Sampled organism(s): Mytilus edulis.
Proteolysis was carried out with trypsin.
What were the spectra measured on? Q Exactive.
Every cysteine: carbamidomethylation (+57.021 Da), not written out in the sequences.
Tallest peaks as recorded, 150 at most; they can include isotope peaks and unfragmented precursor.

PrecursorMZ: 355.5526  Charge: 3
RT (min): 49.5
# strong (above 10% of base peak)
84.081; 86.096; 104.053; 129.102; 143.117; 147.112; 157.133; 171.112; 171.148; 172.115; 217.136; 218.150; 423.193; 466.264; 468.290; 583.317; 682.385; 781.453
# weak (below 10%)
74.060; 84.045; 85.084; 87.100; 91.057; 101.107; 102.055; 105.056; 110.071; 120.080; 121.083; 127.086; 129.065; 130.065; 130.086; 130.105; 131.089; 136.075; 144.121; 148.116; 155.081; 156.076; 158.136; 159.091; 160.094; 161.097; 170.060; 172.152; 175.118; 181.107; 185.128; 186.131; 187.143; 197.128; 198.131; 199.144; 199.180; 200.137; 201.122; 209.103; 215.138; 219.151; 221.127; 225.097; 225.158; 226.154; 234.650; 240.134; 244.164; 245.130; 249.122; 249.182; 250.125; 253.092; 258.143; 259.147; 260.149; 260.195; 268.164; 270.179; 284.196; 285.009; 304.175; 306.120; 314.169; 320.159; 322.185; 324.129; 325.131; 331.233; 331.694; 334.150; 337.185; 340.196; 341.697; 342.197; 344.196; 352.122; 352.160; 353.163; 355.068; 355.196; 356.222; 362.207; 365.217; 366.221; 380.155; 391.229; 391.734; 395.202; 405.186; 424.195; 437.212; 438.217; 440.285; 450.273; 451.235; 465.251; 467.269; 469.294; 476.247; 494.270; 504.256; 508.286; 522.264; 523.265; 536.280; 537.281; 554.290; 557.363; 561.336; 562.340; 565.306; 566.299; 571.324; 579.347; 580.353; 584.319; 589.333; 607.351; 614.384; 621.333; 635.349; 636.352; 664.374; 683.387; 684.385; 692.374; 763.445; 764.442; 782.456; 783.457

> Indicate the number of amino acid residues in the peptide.
10 amino acid residues.

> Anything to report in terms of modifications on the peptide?
No modifications to list.

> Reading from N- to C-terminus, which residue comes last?
That is lysine (K).

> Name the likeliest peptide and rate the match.
IAVVVDHALK (almost certain)

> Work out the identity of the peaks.
y_1 147.112
y_1²⁺ 74.060
y_2 260.195
y_3 331.233
y_4 468.290
y_4²⁺ 234.650
y_5 583.317
y_6 682.385
y_6²⁺ 341.697
y_7 781.453
y_7²⁺ 391.229
b_2 185.128
b_3 284.196
y_1-H2O 129.102
y_1-NH3 130.086
y_5-H2O 565.306
y_6-H2O 664.374
y_7-H2O 763.445
b_6-H2O 579.347
a_2 157.133
internal AV-CO 143.117
internal AV 171.112
internal VV-CO 171.148
internal HA-CO 181.107
internal VV 199.144
internal HA 209.103
internal DH-CO 225.097
internal DH 253.092
internal AVV 270.179
internal VVD 314.169
internal HAL 322.185
internal DHA 324.129
internal VDH 352.160
internal DHAL 437.212
immonium K-NH3 84.081
immonium L/I 86.096
immonium K 101.107
immonium H 110.071
immonium K-NH3 M+1 85.084
immonium L/I M+1 87.100
y_1-H2O M+1 130.105
y_1-NH3 M+1 131.089
internal AV-CO M+1 144.121
y_1 M+1 148.116
a_2 M+1 158.136
internal VV-CO M+1 172.152
b_2 M+1 186.131
internal DHA M+1 325.131
y_6²⁺ M+1 342.197
internal VDH M+1 353.163
y_7²⁺ M+1 391.734
internal DHAL M+1 438.217
y_4 M+1 469.294
b_6-H2O M+1 580.353
y_5 M+1 584.319
y_6 M+1 683.387
y_6 M+2 684.385
y_7-H2O M+1 764.442
y_7 M+1 782.456
y_7 M+2 783.457

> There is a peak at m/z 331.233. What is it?
The signal at m/z 331.233 corresponds to y_3, namely the last 3 residues (ALK), charge 1+.